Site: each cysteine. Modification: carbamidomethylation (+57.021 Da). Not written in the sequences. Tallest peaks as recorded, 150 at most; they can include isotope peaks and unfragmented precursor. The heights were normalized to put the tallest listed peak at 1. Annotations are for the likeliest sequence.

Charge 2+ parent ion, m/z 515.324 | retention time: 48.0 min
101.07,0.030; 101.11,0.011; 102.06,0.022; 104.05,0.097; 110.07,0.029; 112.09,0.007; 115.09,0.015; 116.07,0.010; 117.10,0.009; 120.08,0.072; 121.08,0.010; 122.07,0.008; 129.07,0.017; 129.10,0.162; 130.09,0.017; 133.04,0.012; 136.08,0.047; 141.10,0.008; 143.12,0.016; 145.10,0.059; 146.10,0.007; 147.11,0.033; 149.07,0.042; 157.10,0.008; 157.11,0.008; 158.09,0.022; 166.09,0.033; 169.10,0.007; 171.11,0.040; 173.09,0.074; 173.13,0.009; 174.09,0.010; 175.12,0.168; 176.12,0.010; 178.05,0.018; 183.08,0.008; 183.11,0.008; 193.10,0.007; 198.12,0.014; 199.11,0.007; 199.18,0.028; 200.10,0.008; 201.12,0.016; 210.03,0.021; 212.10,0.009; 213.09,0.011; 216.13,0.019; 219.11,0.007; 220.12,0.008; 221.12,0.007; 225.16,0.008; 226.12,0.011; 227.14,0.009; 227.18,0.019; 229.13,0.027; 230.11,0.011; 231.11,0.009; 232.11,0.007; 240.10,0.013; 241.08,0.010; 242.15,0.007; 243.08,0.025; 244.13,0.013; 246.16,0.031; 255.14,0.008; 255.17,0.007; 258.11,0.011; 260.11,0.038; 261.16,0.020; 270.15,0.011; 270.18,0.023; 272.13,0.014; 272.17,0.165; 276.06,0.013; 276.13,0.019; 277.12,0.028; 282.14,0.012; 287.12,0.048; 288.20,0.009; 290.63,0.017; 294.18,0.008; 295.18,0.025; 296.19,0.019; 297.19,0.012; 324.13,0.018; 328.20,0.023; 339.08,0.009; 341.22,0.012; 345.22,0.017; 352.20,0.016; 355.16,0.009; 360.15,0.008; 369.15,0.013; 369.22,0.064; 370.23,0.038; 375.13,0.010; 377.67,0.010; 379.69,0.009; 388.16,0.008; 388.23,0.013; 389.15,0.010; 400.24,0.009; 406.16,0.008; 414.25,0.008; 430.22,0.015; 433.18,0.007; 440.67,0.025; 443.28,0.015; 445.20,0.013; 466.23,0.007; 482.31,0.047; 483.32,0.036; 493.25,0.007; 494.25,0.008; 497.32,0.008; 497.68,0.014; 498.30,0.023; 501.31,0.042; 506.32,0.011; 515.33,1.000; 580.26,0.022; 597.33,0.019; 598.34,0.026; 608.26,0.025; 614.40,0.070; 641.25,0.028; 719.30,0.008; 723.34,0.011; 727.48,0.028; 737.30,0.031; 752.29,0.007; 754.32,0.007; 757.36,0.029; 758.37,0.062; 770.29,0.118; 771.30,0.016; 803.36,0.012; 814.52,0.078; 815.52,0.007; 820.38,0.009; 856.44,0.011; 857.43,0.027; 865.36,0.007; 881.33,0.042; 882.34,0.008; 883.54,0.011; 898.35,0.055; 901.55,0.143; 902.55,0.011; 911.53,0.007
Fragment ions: y1 +R at 175.12; y3 +VN at 388.23; y4 +I at 501.31; y5 +I at 614.40; y6 +I at 727.48; y7 +S at 814.52; y8 +S at 901.55; b2 +KS at 216.13; y1-H2O at 157.11; y1-NH3 at 158.09; y2-NH3 at 272.13; y8-H2O at 883.54; b2-H2O at 198.12; b2-NH3 at 199.11; a1 at 101.11; p-H2O++ at 506.32; R-NH3 immonium at 112.09; y1 isotope at 176.12; y7 isotope at 815.52; y8 isotope at 902.55
Proposed peptide: KSSIIIVNR (0.99)
Formula: C45H84N14O13 | Bond coverage: 7 of 8 | Protein: 2-hydroxyacyl-CoA lyase 2 (Ilvbl, Q8BU33) | Organism: Mus musculus | Order not fixed by the main ion series: V7-N8

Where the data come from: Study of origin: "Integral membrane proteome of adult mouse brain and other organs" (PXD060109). The sample is from Mus musculus. Proteins were cut into peptides with trypsin.